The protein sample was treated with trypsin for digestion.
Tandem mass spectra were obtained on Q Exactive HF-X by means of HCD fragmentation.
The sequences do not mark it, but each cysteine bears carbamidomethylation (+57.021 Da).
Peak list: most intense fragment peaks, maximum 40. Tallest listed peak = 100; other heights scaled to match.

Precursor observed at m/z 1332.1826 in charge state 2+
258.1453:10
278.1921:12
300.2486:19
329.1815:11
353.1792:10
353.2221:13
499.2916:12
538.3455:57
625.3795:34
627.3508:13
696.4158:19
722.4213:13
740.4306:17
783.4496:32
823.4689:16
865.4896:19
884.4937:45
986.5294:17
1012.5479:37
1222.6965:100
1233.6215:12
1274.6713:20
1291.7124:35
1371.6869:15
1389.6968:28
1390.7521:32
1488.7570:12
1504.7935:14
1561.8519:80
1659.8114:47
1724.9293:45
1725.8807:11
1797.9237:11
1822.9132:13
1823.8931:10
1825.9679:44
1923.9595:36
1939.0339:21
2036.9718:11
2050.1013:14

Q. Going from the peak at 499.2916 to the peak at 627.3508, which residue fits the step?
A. Observed 128.0592, residue mass 128.0586, matched to glutamine (Q).

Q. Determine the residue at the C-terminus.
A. R, that is, arginine.

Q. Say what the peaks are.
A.
538.3455	y4+
625.3795	y5+ +S
696.4158	y6+ +A
783.4496	y7+ +S
884.4937	y8+ +T
1012.5479	y9+ +Q
1222.6965	y11+ +PI
1389.6968	y12+ +S[+79.9663]
1488.7570	y13+ +V
1659.8114	y15+ +GN
1822.9132	y16+ +Y
1923.9595	y17+ +T
258.1453	b3+ +AVS
499.2916	b5+ +LQ
627.3508	b6+ +Q
740.4306	b7+ +L
1274.6713	b12+
1291.7124	y12-H3PO4+
1371.6869	y12-H2O+
1561.8519	y15-H3PO4+
1724.9293	y16-H3PO4+
1825.9679	y17-H3PO4+
1939.0339	y18-H3PO4+
353.2221	b4-H2O+
722.4213	b7-H2O+
823.4689	b8-H2O+
986.5294	b9-H2O+
329.1815	internal SLQ

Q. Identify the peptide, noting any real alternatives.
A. AVSLQQLTYGNVS[+79.9663]PIQTSASPLFR[+6.0201] (secure, 99%)

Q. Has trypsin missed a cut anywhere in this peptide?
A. The peptide contains none.

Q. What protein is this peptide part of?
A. Poly(A) RNA polymerase GLD2 (TENT2, Q6PIY7), residues 50 to 73.